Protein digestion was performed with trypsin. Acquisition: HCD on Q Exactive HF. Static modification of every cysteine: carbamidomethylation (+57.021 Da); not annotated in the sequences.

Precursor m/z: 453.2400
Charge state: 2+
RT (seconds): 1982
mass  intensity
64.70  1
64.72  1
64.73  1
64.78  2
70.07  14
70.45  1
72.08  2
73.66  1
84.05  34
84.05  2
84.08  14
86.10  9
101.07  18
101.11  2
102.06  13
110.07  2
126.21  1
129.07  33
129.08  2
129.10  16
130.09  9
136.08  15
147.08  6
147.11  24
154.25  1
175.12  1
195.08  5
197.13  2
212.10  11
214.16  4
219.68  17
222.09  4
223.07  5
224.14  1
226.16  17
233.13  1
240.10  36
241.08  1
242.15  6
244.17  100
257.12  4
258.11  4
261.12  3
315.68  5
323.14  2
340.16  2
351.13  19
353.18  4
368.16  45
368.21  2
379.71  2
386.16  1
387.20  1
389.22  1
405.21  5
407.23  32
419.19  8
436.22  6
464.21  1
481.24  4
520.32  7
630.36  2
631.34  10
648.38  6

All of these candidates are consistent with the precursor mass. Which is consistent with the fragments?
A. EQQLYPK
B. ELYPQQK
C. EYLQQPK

Answer: A
b and y ions matched: 7 for A, 1 for B and 2 for C.

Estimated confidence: 0.99
Peaks accounted for: 147.11 is y1, 244.17 is y2, 407.23 is y3, 520.32 is y4, 648.38 is y5, 258.11 is b2, 386.16 is b3, 129.10 is y1-H2O, 130.09 is y1-NH3, 226.16 is y2-H2O, 389.22 is y3-H2O, 631.34 is y5-NH3, 240.10 is b2-H2O, 241.08 is b2-NH3, 368.16 is b3-H2O, 481.24 is b4-H2O, 102.06 is a1, 214.16 is int QL-CO, 233.13 is int YP-CO, 242.15 is int QL, 257.12 is int QQ, 261.12 is int YP, 405.21 is int QLY, 70.07 is Imm-P, 84.05 is Imm-E-H2O, 84.08 is Imm-K-NH3, 86.10 is Imm-L/I, 101.07 is Imm-Q, 101.11 is Imm-K, 136.08 is Imm-Y